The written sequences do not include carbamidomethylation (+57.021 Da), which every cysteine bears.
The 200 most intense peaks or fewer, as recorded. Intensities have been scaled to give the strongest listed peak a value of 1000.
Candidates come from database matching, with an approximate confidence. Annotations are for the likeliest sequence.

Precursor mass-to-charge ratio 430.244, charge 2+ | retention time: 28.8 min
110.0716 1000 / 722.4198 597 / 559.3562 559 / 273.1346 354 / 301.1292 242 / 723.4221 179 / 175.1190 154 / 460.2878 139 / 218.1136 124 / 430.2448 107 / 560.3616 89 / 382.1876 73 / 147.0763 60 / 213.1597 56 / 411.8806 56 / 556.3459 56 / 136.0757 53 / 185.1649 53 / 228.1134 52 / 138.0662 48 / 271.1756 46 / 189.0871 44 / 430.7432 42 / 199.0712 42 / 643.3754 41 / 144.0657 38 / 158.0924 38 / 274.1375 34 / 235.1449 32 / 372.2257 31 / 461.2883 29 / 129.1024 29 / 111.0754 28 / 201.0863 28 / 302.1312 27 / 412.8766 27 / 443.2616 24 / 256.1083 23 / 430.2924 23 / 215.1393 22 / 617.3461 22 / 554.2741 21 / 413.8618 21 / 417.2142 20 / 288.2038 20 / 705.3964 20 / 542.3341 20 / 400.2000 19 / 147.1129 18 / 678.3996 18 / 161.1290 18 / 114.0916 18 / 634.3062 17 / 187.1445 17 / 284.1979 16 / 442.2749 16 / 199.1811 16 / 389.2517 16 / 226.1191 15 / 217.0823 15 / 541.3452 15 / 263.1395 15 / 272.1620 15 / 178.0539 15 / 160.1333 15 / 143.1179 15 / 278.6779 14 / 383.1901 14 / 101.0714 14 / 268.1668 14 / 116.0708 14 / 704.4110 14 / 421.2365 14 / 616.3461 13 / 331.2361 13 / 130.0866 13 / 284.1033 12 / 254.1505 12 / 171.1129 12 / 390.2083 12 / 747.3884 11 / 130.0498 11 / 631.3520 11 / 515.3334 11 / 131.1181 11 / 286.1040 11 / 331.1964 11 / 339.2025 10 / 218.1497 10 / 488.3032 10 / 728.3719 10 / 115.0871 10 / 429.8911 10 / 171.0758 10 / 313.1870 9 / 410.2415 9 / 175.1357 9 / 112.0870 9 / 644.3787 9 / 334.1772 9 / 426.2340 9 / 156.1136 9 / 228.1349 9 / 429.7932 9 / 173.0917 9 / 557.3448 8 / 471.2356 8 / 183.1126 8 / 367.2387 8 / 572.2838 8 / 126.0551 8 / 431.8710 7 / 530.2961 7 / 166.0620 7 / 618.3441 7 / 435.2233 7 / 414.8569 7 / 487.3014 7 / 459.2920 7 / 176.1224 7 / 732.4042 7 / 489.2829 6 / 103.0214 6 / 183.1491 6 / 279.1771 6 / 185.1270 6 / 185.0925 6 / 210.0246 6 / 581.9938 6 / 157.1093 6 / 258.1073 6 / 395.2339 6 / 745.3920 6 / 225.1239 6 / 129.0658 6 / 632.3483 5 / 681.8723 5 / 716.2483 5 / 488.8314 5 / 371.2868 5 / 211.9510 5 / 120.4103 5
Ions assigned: {"175.1190": "y1+", "288.2038": "y2+", "389.2517": "y3+", "460.2878": "y4+", "559.3562": "y5+", "722.4198": "y6+", "301.1292": "b2+", "400.2000": "b3+", "471.2356": "b4+", "572.2838": "b5+", "157.1093": "y1-H2O+", "158.0924": "y1-NH3+", "271.1756": "y2-NH3+", "372.2257": "y3-NH3+", "442.2749": "y4-H2O+", "443.2616": "y4-NH3+", "541.3452": "y5-H2O+", "542.3341": "y5-NH3+", "704.4110": "y6-H2O+", "705.3964": "y6-NH3+", "382.1876": "b3-H2O+", "554.2741": "b5-H2O+", "273.1346": "a2+", "421.2365": "prec-H2O++", "430.2448": "prec++", "143.1179": "int(VA-CO)", "171.1129": "int(VA)", "173.0917": "int(AT)", "187.1445": "int(TL-CO)", "215.1393": "int(TL)", "235.1449": "int(YV-CO)", "254.1505": "int(VAT-H2O)", "263.1395": "int(YV)", "272.1620": "int(VAT)", "334.1772": "int(YVA)", "435.2233": "int(YVAT)", "110.0716": "imm H", "112.0870": "imm R-NH3", "136.0757": "imm Y", "111.0754": "imm H iso1", "176.1224": "y1+ iso1", "274.1375": "a2+ iso1", "302.1312": "b2+ iso1", "383.1901": "b3-H2O+ iso1", "430.7432": "prec++ iso1", "461.2883": "y4+ iso1", "560.3616": "y5+ iso1", "723.4221": "y6+ iso1"}
Candidate: HYVATLR
Assignment confidence: near certain, 99%
PTMs: none
Elemental formula: C39H62N12O10
Theoretical neutral mass: 858.4712 Da
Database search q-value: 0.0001
Observed mass: 858.473 Da
Stretches of unproven order: none

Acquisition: Protease for the digest: trypsin. Mass spectrometer Q Exactive, fragmentation HCD.